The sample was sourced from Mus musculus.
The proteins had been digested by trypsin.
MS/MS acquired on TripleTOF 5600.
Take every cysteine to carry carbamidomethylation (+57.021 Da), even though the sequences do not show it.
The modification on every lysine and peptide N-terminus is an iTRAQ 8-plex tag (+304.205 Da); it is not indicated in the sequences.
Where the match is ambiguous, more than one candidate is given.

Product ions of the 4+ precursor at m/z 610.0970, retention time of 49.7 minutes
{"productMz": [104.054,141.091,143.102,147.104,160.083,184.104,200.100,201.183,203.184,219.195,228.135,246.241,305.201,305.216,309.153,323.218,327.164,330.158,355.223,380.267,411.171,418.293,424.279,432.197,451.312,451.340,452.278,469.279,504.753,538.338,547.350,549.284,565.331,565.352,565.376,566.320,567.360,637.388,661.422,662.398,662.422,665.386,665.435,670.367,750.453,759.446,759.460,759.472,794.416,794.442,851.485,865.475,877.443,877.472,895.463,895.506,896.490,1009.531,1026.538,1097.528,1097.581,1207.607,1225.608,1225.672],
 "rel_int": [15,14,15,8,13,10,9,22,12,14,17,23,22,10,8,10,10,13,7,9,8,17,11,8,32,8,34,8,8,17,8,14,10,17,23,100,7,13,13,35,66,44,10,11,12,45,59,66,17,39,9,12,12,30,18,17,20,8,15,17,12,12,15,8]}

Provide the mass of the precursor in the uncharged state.
2436.359 Da. Working: subtract the proton mass 1.00728 from the m/z, then multiply by 4.

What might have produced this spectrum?
1. FNVETMAQLLNIPPNK | 0.99

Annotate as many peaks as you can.
451.31 y1+, 565.35 y2+, 662.42 y3+, 759.47 y4+, 452.28 b1+, 566.32 b2+, 665.39 b3+, 794.44 b4+, 895.46 b5+, 1026.54 b6+, 1097.58 b7+, 1225.61 b8+, 547.35 y2-H2O+, 662.40 y9-NH3++, 549.28 b2-NH3+, 877.47 b5-H2O+, 1207.61 b8-H2O+, 424.28 a1+, 538.34 a2+, 637.39 a3+, 200.10 internal AQ, 228.14 internal LN, 309.15 internal PPN, 104.05 immonium M

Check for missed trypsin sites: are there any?
The peptide contains none.